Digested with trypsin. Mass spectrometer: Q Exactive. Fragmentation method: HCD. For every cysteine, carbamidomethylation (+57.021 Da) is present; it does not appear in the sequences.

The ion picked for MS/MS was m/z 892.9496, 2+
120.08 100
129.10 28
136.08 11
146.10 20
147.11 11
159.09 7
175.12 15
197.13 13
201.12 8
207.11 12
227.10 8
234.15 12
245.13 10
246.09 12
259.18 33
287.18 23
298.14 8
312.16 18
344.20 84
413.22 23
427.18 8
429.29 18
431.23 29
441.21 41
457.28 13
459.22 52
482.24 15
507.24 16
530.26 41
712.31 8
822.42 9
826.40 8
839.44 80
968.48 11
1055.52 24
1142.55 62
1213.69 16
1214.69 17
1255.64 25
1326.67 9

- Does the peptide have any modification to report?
  Yes, it is modified: cyclisation to pyroglutamate on the N-terminus.

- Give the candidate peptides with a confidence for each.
  1. [Gln->pyro-Glu]-QLSFALSSEPFLGSYR (0.99)

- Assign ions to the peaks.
  y1 (175.12); y4 (482.24); y7 (839.44); y8 (968.48); y9 (1055.52); y10 (1142.55); y11 (1255.64); y12 (1326.67); b3 (312.16); b4 (459.22); b5 (530.26); y7-NH3 (822.42); b2-H2O (207.11); b4-H2O (441.21); a2 (197.13); a4 (431.23); LS internal (201.12); EP internal (227.10); PF internal (245.13); imm. F (120.08); imm. Y (136.08)

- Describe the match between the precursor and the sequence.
  The expected m/z is 892.9463, making the error +3.7 ppm.

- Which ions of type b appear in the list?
  b3, b4 and b5.